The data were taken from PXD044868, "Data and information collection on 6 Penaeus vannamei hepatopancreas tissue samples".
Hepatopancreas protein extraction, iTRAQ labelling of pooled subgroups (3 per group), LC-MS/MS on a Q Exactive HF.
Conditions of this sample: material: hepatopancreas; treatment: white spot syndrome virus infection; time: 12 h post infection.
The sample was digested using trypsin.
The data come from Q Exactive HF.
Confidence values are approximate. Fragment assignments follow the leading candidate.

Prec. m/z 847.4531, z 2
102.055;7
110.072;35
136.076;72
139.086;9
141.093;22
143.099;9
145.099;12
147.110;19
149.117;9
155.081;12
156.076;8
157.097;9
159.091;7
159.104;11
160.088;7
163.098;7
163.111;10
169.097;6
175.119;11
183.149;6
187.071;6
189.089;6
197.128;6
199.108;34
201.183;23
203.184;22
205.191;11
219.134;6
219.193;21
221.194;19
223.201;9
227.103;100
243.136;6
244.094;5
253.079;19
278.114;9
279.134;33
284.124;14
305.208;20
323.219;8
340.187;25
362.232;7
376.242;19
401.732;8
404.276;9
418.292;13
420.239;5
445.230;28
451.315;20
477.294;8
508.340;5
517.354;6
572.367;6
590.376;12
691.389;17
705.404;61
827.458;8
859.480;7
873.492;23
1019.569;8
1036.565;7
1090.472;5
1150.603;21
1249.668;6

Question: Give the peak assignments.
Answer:
y2 219.13
y4 445.23
b1 376.24
b2 477.29
b3 590.38
b4 705.40
b6 873.49
b7 1036.57
b8 1150.60
b9 1249.67
b3-H2O 572.37
internal DPA 284.12
internal PEL 340.19
imm. E 102.06
imm. Y 136.08

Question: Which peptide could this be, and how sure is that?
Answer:
1) (+304.21)-ATIDPAYNVPELS [near certain, 99%]